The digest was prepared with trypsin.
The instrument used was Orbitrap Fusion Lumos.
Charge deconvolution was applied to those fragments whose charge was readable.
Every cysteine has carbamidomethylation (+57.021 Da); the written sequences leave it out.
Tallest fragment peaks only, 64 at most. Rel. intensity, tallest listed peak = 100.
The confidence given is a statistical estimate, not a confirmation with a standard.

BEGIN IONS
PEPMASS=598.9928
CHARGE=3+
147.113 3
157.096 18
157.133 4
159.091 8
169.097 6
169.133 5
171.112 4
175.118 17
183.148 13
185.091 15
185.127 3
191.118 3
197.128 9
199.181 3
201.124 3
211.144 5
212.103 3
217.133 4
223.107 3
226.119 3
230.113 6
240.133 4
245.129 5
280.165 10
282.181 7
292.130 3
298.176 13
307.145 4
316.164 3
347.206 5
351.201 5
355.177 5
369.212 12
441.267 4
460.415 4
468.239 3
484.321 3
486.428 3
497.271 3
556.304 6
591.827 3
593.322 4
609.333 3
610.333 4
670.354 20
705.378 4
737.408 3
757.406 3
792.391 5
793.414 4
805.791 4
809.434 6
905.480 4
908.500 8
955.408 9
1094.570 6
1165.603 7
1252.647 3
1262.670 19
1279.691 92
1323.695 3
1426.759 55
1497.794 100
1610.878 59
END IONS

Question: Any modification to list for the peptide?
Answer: The answer is no.

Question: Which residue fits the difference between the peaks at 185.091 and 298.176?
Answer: Taking the difference yields 113.085, in agreement with leucine or isoleucine (L/I), residue mass 113.084.

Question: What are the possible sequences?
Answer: SPLAFPAWVRPPETAR - 99%

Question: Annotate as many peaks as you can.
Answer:
| m/z | ion |
|---|---|
| 175.118 | y1 |
| 347.206 | y3 |
| 670.354 | y6 |
| 556.304 | y9^2 |
| 591.827 | y10^2 |
| 1279.691 | y11 |
| 1426.759 | y12 |
| 1497.794 | y13 |
| 1610.878 | y14 |
| 185.091 | b2 |
| 298.176 | b3 |
| 369.212 | b4 |
| 230.113 | y4-17^2 |
| 809.434 | y7-17 |
| 908.500 | y8-17 |
| 1094.570 | y9-17 |
| 1165.603 | y10-17 |
| 1262.670 | y11-17 |
| 280.165 | b3-18 |
| 351.201 | b4-18 |
| 157.096 | a2 |
| 593.322 | parent-17^3 |
| 157.133 | internal-LA-28 |
| 169.097 | internal-PA |
| 183.148 | internal-PL-28 |
| 185.127 | internal-LA |
| 211.144 | internal-PL |
| 217.133 | internal-FP-28 |
| 245.129 | internal-FP |
| 282.181 | internal-PLA |
| 316.164 | internal-AFP |
| 355.177 | internal-PAW |
| 159.091 | Imm-W |

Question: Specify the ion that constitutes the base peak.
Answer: m/z 1497.794 is labelled y13, which refers to the last 13 residues (AFPAWVRPPETAR), charge 1+.

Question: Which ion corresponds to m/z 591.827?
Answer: m/z 591.827 is due to y10^2, that is, the last 10 residues (AWVRPPETAR), charge 2+.

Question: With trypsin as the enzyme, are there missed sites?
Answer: Missed sites: 0.

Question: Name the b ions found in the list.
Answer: b2, b3 and b4.